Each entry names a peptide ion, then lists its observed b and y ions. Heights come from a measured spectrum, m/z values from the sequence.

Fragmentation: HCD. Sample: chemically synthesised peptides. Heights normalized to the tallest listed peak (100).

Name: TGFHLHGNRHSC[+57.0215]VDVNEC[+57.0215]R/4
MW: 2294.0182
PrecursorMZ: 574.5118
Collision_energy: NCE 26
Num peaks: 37
159.076 4 b(2)+
175.119 3 y(1)+
289.621 6 y(4)++
335.150 12 y(2)+
339.155 5 y(5)++
347.177 2 b(6)++
415.539 2 b(11)+++
443.204 2 b(4)+
464.192 17 y(3)+
468.883 15 b(12)+++
501.906 7 b(13)+++
534.900 3 y(13)+++
540.248 100 b(14)+++
556.288 1 b(5)+
573.271 14 b(15)+++
578.235 49 y(4)+
579.289 4 b(10)++
580.586 3 y(14)+++
611.285 8 b(16)+++
618.281 3 y(15)+++
654.299 4 b(17)+++
663.967 12 y(16)+++
677.304 17 y(5)+
702.821 10 b(12)++
707.643 2 b(18)+++
712.990 16 y(17)+++
716.314 2 y(11)++
731.997 17 y(18)+++
752.355 6 b(13)++
792.331 19 y(6)+
801.847 7 y(13)++
809.868 49 b(14)++
859.402 10 b(15)++
891.399 4 y(7)+
916.424 4 b(16)++
926.918 1 y(15)++
1831.840 2 b(16)+

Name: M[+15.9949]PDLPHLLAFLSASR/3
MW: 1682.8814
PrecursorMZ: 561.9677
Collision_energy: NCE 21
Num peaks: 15
333.188 17 y(3)+
354.163 50 b(6)++
410.705 83 b(7)++
420.220 83 y(4)+
467.247 83 b(8)++
502.765 100 b(9)++
533.304 50 y(5)+
576.299 50 b(10)++
606.348 17 y(11)++
632.842 33 b(11)++
680.373 50 y(6)+
720.404 33 y(13)++
751.410 67 y(7)+
768.930 50 y(14)++
864.494 33 y(8)+

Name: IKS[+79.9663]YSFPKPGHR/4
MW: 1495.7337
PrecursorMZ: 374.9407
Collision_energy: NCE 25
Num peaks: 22
175.119 9 y(1)+
205.096 2 b(3)++
231.138 8 y(6)+++
233.630 15 y(4)++
242.186 3 b(2)+
280.161 6 y(7)+++
297.677 5 y(5)++
309.172 3 y(8)+++
312.178 1 y(2)+
330.144 1 b(5)++
346.204 58 y(6)++
363.526 3 y(9)+++
369.199 8 y(3)+
419.738 18 y(7)++
461.891 27 y(11)+++
463.254 8 y(8)++
466.252 100 y(4)+
544.785 4 y(9)++
593.289 3 b(10)++
594.347 6 y(5)+
659.280 4 b(5)+
691.400 4 y(6)+

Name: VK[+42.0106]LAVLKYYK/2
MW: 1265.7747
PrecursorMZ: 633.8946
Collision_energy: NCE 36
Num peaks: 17
147.113 16 y(1)+
270.181 100 b(2)+
310.176 22 y(2)+
383.265 23 b(3)+
442.766 2 y(7)++
454.302 15 b(4)+
473.239 29 y(3)+
553.371 5 b(5)+
584.360 10 y(9)++
601.334 25 y(4)+
666.455 2 b(6)+
714.419 24 y(5)+
813.487 17 y(6)+
884.524 45 y(7)+
957.613 3 b(8)+
997.608 51 y(8)+
1167.714 6 y(9)+

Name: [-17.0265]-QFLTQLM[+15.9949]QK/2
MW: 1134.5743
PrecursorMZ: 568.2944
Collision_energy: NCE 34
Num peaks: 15
147.113 20 y(1)+
259.108 11 b(2)+
275.171 30 y(2)+
332.178 4 y(5)++
372.192 31 b(3)+
382.702 11 y(6)++
422.207 73 y(3)+
439.244 3 y(7)++
473.239 45 b(4)+
535.291 100 y(4)+
601.298 5 b(5)+
663.349 51 y(5)+
714.382 5 b(6)+
764.397 77 y(6)+
877.481 5 y(7)+

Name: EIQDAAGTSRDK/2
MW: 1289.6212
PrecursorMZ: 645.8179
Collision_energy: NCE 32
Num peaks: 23
147.113 6 y(1)+
243.134 15 b(2)+
262.140 5 y(2)+
332.175 1 y(6)++
367.693 4 y(7)++
371.193 9 b(3)+
403.212 13 y(8)++
418.241 4 y(3)+
460.725 7 y(9)++
486.219 12 b(4)+
505.273 14 y(4)+
524.755 49 y(10)++
557.257 9 b(5)+
581.297 13 y(11)++
606.321 16 y(5)+
628.294 20 b(6)+
663.342 100 y(6)+
734.379 100 y(7)+
805.416 67 y(8)+
920.443 85 y(9)+
1029.496 2 b(10)+
1048.502 51 y(10)+
1144.523 5 b(11)+

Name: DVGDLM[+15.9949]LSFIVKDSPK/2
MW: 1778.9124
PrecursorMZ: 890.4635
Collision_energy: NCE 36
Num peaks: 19
147.113 28 y(1)+
215.103 74 b(2)+
244.166 66 y(2)+
272.124 36 b(3)+
331.198 47 y(3)+
387.151 52 b(4)+
446.225 37 y(4)+
500.235 25 b(5)+
510.790 9 y(9)++
574.320 69 y(5)+
647.271 10 b(6)+
673.388 57 y(6)+
760.355 8 b(7)+
783.416 7 y(14)++
786.472 35 y(7)+
933.540 51 y(8)+
1020.572 100 y(9)+
1133.656 57 y(10)+
1280.692 9 y(11)+

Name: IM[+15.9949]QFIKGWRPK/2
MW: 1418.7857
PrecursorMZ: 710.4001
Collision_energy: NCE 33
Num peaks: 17
147.113 17 y(1)+
244.166 20 y(2)+
261.127 31 b(2)+
389.185 30 b(3)+
400.267 15 y(3)+
516.311 6 y(8)++
536.254 32 b(4)+
580.340 29 y(9)++
586.346 10 y(4)+
588.821 10 b(9)++
643.367 100 y(5)+
649.338 6 b(5)+
653.858 35 y(10)++
771.462 89 y(6)+
884.547 48 y(7)+
1031.615 53 y(8)+
1159.673 56 y(9)+